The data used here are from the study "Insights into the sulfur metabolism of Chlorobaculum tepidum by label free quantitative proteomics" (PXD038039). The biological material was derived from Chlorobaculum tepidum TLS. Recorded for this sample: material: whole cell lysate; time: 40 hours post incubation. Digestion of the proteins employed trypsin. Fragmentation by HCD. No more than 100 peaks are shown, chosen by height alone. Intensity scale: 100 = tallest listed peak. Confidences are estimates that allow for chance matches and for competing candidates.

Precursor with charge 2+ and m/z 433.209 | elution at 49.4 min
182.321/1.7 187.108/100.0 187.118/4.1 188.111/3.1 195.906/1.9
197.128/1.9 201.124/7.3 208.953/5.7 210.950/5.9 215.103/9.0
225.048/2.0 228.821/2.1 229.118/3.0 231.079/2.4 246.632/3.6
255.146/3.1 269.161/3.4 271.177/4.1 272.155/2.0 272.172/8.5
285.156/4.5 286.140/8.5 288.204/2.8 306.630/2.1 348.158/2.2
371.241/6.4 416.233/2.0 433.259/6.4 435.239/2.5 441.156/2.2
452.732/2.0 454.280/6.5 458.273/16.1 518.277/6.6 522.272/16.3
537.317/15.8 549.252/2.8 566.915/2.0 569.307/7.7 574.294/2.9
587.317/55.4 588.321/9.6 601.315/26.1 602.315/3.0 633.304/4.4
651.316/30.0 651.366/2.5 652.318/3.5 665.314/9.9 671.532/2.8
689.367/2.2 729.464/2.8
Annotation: 187.11 a2, 587.32 y5-CH4SO, 651.32 y5, 522.27 y4, 458.27 y4-CH4SO, 588.32 y5-CH4SO isotope, 215.10 b2, 633.30 y5-H2O, 271.18 y2-NH3, 652.32 y5 isotope, 188.11 a2 isotope, 229.12 internal VE, 288.20 y2, 435.24 y3
Best hit: DVESM[+15.9949]IR
ID confidence: very high
Formula: C34H60N10O14S
Calculated mass: 864.4011 Da
Matched intensity: 58%
Bonds covered: 4 of 6
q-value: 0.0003
Protein: ATP-dependent protease ATPase subunit HslU (hslU, Q8KD63)
Protein positions: 111-117
Residues the ladder does not order: D1-V2, I6-R7
Likely co-fragmented peptide: SIM[+15.9949]M[+15.9949]VPR (2+, m/z 433.22): 201.12 b2, 272.17 y2, 348.16 b3, 371.24 y3, 518.28 y4, 665.31 y5